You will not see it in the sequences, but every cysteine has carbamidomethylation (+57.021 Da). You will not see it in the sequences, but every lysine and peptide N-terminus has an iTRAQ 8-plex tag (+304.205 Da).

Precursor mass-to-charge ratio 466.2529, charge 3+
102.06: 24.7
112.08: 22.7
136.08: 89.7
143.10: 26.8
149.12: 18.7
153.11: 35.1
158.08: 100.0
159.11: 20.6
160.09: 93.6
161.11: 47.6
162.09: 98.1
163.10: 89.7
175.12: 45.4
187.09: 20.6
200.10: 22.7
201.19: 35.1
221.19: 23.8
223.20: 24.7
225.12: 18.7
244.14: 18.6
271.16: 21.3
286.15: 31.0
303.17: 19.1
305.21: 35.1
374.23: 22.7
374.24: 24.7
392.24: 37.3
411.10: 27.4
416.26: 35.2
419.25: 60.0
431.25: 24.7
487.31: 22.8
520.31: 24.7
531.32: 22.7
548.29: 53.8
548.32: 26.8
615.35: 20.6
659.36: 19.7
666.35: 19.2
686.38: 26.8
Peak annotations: 136.08 is Y immonium | 175.12 is y1+ | 286.15 is y2-NH3+ | 303.17 is y2+ | 305.21 is cleaved tag | 416.26 is y3+ | 419.25 is b1+ | 548.29 is b2+ | 615.35 is y5+ | 686.38 is y6+
Call: NEYAAQLQR (99%)
Theoretical neutral mass: 1395.7413 Da
Precursor mass error: -3.2 ppm
Matched intensity: 29%
Bond coverage: 7 of 8
Precursor neutral mass: 1395.737 Da
Order taken from the database: A5-Q6

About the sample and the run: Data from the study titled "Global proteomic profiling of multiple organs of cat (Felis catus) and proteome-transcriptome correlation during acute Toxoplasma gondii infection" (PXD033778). Sample species: Felis catus. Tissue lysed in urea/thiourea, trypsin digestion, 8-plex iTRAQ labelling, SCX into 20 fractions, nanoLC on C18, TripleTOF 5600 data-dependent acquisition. Sample details: time: 7 days post-infection. Proteins were subjected to digestion with trypsin. Instrument | TripleTOF 5600.